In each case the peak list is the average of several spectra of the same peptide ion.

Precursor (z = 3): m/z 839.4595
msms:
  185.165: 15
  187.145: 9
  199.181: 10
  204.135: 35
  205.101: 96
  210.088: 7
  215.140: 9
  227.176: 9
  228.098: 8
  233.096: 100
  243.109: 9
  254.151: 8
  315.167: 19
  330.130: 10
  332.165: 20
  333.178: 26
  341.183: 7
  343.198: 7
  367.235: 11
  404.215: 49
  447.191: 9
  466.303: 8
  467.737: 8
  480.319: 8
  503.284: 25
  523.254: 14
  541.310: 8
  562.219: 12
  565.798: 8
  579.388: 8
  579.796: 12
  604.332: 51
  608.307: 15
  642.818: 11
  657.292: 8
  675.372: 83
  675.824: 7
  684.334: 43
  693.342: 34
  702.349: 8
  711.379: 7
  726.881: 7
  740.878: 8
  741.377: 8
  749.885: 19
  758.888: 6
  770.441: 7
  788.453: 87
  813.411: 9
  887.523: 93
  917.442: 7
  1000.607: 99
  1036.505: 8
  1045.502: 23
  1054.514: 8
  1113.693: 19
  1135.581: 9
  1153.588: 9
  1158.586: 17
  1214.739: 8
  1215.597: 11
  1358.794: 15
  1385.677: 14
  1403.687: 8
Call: TMVDDLKNQLGSTIIVLATVAEGK (99%)
Modifications: none | Explained intensity: 83% | Backbone bonds with an ion: 19 of 23 | Stretches of unproven order: T1-M2, L6-N8, G23-K24
Assigned peaks: b(2) = 233.096, y(10) = 1000.607, a(2) = 205.101, y(9) = 887.523, y(8) = 788.453, y(7) = 675.372, y(6) = 604.332, y(4) = 404.215, y(2) = 204.135, b(13)-H2O 2+ = 693.342, y(3) = 333.178, y(5) = 503.284, b(9) = 1045.502, b(3) = 332.165, b(14)-H2O 2+ = 749.885, y(3)-H2O = 315.167, y(11) = 1113.693, b(10) = 1158.586, y(14) = 1358.794, b(11) 2+ = 608.307, b(13)-H2O = 1385.677, b(9) 2+ = 523.254, b(5) = 562.219, b(10) 2+ = 579.796, b(11) = 1215.597, b(12)-H2O 2+ = 642.818, internal-VDD = 330.130, internal-II-CO = 199.181, internal-TI = 215.140, b(4) = 447.191, internal-NQ = 243.109, internal-II = 227.176, internal-TI-CO = 187.145, b(6)-H2O = 657.292, b(13) = 1403.687, b(13) 2+ = 702.349, y(12) = 1214.739, internal-ATVA = 343.198, b(8) = 917.442, y(8)-H2O = 770.441, b(14) 2+ = 758.888

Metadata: Sampled organism(s): Escherichia coli. Peptides were fragmented with HCD.